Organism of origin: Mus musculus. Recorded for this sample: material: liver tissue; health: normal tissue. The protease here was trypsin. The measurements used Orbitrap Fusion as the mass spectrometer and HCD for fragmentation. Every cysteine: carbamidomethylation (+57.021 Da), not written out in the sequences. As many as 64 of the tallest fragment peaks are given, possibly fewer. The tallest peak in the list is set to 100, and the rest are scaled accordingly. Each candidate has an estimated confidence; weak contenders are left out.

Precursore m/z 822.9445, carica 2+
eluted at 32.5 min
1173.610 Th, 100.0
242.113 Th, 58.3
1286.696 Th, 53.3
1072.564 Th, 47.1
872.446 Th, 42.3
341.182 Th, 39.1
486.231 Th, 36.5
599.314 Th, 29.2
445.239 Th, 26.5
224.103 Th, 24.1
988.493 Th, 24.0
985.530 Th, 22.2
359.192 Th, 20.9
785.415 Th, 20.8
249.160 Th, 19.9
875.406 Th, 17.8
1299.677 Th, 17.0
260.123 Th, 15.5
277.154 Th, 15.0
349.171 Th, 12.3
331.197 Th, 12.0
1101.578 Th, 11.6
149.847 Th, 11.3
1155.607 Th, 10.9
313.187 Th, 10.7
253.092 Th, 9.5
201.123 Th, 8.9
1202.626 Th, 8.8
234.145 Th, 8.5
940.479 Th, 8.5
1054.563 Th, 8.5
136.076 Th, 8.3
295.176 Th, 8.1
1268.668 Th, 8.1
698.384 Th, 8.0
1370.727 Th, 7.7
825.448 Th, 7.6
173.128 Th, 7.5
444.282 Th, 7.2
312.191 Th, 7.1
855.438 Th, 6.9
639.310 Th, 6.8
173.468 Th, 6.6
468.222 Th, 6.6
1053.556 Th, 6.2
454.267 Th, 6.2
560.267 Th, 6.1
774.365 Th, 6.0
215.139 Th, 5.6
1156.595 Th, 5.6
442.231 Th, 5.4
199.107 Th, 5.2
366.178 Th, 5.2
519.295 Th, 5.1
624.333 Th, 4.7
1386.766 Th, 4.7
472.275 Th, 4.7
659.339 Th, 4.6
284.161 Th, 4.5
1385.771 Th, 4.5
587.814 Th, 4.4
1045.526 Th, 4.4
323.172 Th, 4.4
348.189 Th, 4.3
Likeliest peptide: GTTVITSLSSVLHDSK - almost certain
Elemental formula: C70H121N19O26 | Monoisotopic mass: 1643.8730 Da | Precursor mass error: +0.9 ppm | Bonds covered: 12 of 15 | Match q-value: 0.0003 | Protein's organism: Mus musculus
Assigned peaks:
m/z 173.128: int(TV-CO)
m/z 201.123: int(TV)
m/z 215.139: int(IT)
m/z 234.145: y2
m/z 242.113: b3-H2O
m/z 253.092: int(HD)
m/z 260.123: b3
m/z 331.197: a4
m/z 341.182: b4-H2O
m/z 349.171: y3
m/z 359.192: b4
m/z 366.178: int(LHD)
m/z 444.282: a5
m/z 454.267: b5-H2O
m/z 468.222: y4-H2O
m/z 472.275: b5
m/z 486.231: y4
m/z 599.314: y5
m/z 698.384: y6
m/z 785.415: y7
m/z 872.446: y8
m/z 985.530: y9
m/z 1072.564: y10
m/z 1155.607: y11-H2O
m/z 1173.610: y11
m/z 1286.696: y12
m/z 1385.771: y13
m/z 1386.766: y13 isotope
Likely also present: YLAPTILTDVDPNSK, charge 2, m/z 823.94; its peaks: b2 277.154, b3 348.189, y4 445.239, y5 560.267, y6 659.339, y7 774.365, y8 875.406, y9 988.493, y10 1101.578, b11 1202.626, b12 1299.677